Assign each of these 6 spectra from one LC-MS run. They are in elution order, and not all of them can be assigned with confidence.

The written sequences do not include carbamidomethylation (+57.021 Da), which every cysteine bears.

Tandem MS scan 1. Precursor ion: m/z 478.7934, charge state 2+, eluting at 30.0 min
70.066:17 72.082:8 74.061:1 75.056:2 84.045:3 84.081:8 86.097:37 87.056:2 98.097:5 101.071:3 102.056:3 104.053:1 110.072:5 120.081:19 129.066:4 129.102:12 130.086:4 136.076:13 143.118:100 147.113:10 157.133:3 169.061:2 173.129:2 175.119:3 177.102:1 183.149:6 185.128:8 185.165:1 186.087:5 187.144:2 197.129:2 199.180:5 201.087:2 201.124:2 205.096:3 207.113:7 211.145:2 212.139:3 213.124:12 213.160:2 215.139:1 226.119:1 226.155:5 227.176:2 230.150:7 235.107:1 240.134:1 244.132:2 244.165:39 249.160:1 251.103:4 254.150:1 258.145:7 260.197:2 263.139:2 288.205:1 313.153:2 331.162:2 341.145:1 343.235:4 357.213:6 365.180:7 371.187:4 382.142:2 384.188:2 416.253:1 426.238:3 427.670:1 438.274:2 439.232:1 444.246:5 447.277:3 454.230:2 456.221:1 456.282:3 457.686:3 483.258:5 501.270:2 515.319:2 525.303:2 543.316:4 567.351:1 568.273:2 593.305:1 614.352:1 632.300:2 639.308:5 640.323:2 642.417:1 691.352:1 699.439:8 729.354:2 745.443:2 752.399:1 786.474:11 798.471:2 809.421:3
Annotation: y1+ +K = 147.11, y2+ +P = 244.17, y6+ = 699.44, b2+ +KE = 258.15, b4+ +KD = 501.27, b6++ +VL = 357.21, y1-H2O+ = 129.10, y1-NH3+ = 130.09, y2-H2O+ = 226.16, b2-H2O+ = 240.13, b4-H2O+ = 483.26, a2+ = 230.15, internal-KDVL = 456.28, imm. P = 70.07, imm. V = 72.08, imm. E-H2O = 84.05, imm. K-NH3 = 84.08, imm. L/I = 86.10, imm. E = 102.06
Interpretation: KEKDVLPK, probability 0.25

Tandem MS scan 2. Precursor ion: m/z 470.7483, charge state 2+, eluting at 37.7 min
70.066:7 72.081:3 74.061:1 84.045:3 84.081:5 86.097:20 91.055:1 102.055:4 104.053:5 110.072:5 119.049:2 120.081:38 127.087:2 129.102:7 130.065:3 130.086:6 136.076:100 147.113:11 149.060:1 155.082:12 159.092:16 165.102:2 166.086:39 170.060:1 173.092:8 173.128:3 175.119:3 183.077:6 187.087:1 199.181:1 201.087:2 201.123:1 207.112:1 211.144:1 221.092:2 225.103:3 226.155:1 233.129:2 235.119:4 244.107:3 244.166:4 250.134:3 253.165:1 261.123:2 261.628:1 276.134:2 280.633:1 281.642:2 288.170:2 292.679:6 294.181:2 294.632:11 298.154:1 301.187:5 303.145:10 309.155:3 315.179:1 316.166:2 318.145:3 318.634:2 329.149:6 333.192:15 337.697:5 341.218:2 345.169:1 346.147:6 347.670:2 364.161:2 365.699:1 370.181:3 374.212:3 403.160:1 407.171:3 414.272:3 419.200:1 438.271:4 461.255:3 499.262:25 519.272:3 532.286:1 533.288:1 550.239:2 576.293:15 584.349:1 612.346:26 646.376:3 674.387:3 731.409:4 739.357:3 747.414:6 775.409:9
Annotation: nothing assigned
Interpretation: not identified

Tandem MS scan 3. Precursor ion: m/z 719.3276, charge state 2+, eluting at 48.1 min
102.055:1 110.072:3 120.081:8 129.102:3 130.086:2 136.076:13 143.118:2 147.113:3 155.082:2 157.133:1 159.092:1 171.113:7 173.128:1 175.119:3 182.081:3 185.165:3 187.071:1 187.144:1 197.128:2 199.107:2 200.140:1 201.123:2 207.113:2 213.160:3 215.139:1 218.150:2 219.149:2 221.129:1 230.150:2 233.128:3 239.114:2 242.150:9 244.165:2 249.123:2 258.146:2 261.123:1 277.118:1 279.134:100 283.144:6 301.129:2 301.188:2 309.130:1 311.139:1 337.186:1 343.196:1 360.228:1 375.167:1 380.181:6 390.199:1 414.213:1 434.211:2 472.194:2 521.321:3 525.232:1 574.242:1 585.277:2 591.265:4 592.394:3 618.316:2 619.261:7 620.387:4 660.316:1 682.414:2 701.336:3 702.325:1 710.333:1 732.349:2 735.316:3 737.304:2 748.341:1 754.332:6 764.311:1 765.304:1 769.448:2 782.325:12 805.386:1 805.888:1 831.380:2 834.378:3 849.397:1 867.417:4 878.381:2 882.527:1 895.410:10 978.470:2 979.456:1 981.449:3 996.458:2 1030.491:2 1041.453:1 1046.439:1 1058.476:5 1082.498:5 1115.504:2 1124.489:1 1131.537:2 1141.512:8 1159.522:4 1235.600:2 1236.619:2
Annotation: nothing assigned
Interpretation: unidentified
Part of the spectrum fits: GLAITFVSEEGDAK, 2+, precursor 718.87. Ions: y1+ = 147.11, b2+ = 171.11, y2+ = 218.15, b3+ = 242.15, y4+ = 390.20, y7+ = 735.32, y8+ = 834.38, y9+ = 981.45, y10+ = 1082.50

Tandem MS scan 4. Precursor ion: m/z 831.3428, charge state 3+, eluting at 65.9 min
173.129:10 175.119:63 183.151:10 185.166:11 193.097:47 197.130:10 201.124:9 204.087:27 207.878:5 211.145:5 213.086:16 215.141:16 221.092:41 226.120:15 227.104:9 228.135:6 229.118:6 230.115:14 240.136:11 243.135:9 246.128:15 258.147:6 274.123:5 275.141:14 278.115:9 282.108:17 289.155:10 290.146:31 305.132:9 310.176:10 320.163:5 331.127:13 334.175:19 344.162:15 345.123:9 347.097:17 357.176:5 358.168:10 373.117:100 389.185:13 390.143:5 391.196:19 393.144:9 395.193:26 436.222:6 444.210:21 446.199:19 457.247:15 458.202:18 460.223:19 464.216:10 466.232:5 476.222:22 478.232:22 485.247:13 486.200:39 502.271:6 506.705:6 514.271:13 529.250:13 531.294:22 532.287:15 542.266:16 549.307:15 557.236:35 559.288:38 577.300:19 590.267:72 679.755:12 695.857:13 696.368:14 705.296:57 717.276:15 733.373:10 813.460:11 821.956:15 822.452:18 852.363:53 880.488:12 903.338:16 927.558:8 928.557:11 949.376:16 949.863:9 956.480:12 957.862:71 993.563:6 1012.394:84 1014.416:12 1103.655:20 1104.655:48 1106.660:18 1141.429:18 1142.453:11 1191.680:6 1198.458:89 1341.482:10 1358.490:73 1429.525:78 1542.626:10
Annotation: nothing assigned
Interpretation: no reliable match

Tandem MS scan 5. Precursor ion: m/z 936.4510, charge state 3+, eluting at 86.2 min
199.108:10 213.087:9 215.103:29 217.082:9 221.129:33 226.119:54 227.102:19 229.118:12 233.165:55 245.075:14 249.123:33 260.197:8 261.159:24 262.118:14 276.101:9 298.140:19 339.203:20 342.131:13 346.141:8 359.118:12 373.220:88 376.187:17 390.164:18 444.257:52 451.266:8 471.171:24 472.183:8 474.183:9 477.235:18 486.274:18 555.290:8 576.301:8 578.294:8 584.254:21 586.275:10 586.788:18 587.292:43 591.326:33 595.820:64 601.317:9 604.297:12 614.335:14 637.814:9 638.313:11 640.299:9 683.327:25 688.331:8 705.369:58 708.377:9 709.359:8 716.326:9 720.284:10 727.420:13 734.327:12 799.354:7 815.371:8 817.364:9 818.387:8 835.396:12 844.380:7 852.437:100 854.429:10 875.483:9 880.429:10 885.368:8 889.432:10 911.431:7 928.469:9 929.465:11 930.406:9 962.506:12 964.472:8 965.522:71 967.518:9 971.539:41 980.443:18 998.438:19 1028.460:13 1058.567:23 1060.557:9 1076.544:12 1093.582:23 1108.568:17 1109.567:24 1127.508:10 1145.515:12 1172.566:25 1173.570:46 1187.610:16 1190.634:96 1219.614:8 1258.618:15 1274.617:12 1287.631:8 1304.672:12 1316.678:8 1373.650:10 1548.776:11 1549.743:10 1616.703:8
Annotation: nothing assigned
Interpretation: not identified

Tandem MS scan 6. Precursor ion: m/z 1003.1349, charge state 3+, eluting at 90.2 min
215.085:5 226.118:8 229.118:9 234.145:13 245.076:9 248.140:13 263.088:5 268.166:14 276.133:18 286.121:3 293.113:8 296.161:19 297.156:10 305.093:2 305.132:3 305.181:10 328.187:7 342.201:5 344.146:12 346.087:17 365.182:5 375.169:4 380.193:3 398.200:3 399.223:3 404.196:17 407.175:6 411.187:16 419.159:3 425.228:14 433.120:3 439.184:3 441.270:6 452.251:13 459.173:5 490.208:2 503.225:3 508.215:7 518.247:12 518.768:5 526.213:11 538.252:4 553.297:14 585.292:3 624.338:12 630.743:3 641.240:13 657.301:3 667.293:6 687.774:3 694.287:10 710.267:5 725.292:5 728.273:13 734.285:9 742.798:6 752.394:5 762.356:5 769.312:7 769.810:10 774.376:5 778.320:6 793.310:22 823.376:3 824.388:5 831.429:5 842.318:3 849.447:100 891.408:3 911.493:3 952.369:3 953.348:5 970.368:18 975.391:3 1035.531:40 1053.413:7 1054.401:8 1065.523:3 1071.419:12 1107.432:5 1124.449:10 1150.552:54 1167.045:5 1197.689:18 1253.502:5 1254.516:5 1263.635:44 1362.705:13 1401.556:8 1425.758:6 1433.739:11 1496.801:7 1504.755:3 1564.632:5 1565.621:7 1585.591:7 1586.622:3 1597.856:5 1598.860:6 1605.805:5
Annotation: nothing assigned
Interpretation: unknown

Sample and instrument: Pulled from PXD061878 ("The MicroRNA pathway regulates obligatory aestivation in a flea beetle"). Material from Psylliodes chrysocephalus was analysed. Sample details: material: whole body, adult females (pool of 4). Enzymatic digestion was performed using trypsin. Mass spectrometer: Q Exactive. Fragmentation method: HCD.